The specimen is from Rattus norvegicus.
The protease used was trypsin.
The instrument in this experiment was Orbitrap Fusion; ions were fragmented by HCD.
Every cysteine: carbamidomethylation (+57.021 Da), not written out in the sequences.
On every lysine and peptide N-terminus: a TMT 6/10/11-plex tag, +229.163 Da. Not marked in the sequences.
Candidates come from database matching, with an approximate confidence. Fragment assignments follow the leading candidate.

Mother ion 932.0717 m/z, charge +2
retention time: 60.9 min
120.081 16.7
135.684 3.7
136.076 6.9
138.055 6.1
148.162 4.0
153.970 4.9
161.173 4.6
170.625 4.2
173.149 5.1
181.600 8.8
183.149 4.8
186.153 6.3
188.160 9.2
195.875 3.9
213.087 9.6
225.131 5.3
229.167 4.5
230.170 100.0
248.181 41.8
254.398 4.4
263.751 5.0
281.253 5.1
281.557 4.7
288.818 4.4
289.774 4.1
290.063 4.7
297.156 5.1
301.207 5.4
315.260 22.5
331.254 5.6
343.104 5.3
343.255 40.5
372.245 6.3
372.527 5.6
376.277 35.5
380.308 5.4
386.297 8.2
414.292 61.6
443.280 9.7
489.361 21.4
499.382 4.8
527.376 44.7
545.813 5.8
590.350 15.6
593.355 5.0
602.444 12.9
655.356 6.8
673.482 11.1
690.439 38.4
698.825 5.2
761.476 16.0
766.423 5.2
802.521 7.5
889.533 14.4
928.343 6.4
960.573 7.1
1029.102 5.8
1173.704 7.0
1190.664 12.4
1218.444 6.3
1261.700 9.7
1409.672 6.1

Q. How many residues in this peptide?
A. Its length is 13 residues.

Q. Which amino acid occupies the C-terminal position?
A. K, lysine.

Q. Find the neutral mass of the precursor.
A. 1862.129 Da, found by subtracting 1.00728 from the m/z and multiplying the difference by 2.

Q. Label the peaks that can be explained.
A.
* 136.076 = Y immonium
* 230.170 = cleaved tag
* 315.260 = a(1)
* 343.255 = b(1)
* 376.277 = y(1)
* 386.297 = a(2)
* 414.292 = b(2)
* 443.280 = y(6)-H2O 2+
* 489.361 = y(2)
* 499.382 = a(3)
* 527.376 = b(3)
* 602.444 = y(3)
* 673.482 = y(4)
* 690.439 = b(4)
* 761.476 = b(5)
* 802.521 = y(5)
* 889.533 = b(6)
* 960.573 = b(7)
* 1173.704 = y(9)
* 1190.664 = b(9)
* 1261.700 = b(10)

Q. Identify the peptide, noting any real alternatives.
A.
1. LALYAQATEALLK, probability 0.99

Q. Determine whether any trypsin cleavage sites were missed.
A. There are none.

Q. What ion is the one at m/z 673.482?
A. m/z 673.482 represents y(4), namely the last 4 residues (ALLK), charge 1+.

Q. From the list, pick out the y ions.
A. y1, y2, y3, y4, y5 and y9.

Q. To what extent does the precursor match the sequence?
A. Taking 932.0714 as the calculated m/z, the error equals +0.3 ppm.